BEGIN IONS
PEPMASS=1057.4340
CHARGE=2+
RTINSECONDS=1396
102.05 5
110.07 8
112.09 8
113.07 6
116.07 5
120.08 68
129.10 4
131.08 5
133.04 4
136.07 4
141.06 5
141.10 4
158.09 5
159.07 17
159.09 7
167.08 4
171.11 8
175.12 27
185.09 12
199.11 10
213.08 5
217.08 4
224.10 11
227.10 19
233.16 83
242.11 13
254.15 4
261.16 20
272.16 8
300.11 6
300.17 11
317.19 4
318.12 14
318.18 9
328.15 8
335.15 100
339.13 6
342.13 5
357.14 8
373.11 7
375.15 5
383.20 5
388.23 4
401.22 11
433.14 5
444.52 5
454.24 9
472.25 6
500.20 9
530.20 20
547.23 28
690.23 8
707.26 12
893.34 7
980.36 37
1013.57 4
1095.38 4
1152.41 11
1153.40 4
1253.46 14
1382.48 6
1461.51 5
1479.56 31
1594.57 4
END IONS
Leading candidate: FIGTTDPETGDSWC(cam)PDC(cam)R, probability 99%
Formula: C88H128N24O33S2; Mass error: +0.8 ppm; Intensity explained: 82%; Backbone bonds with an ion: 12 of 17; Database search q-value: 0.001; Observed mass: 2112.853 Da; Residues whose order the peaks leave open: F1-I2, P7-E8, G10-D11, P15-D16
Annotation: 102.05 imm E | 112.09 imm R-NH3 | 120.08 imm F | 131.08 internal-GT-CO | 133.04 imm C(cam) | 141.06 internal-GT-H2O | 158.09 y1-NH3 | 159.07 internal-GT | 159.09 imm W | 171.11 internal-IG | 175.12 y1 | 185.09 internal-DP-CO | 199.11 internal-PE-CO | 213.08 internal-DP | 217.08 internal-TD | 227.10 internal-PE | 233.16 a2 | 261.16 b2 | 300.17 b3-H2O | 318.12 y2-NH3 | 318.18 b3 | 328.15 internal-PET | 335.15 y2 | 342.13 internal-DPE | 373.11 internal-C(cam)PD | 375.15 internal-GTTD | 401.22 b4-H2O | 433.14 y3-NH3 | 500.20 internal-PETGD | 530.20 y4-NH3 | 547.23 y4 | 690.23 y5-NH3 | 707.26 y5 | 893.34 y6 | 980.36 y7 | 1152.41 y9 | 1253.46 y10 | 1479.56 y12 | 1594.57 y13

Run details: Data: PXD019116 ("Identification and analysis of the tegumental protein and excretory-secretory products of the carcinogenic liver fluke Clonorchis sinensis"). Organisms in this study: Rattus norvegicus and Clonorchis sinensis. Proteins were proteolysed with trypsin. The peptides were measured on LTQ Orbitrap Elite.